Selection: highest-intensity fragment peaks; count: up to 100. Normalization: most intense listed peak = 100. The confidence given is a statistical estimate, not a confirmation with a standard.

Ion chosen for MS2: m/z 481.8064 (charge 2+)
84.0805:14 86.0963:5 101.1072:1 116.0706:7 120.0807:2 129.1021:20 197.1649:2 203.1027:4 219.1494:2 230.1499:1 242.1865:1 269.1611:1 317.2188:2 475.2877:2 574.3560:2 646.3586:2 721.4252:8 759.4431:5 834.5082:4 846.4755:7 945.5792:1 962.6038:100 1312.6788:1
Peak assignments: immonium K-NH3 at 84.0805 | immonium L/I at 86.0963 | a1 at 101.1072 | immonium F at 120.0807 | b2 at 242.1865 | y3 at 317.2188 | y5 at 475.2877 | y6 at 574.3560 | y7 at 721.4252 | y8 at 834.5082 | precursor at 962.6038
Rank 1: KIFVGTKGI
Probability correct: 0.90
Precursor mass error: +2.3 ppm | Matched intensity: 72% | Observed mass: 961.598 Da

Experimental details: Sample species: Homo sapiens. The sample: run type: fraction series; strain: SK-N-MC expressing HLA-A*02:01; material: cells; health: Ewing sarcoma; treatment: untreated; extract: HLA class I peptides (bb7.2 immunoprecipitation); fraction: 9. No enzymatic digestion preceded the measurement of these peptides. For these measurements the instrument was Orbitrap Fusion.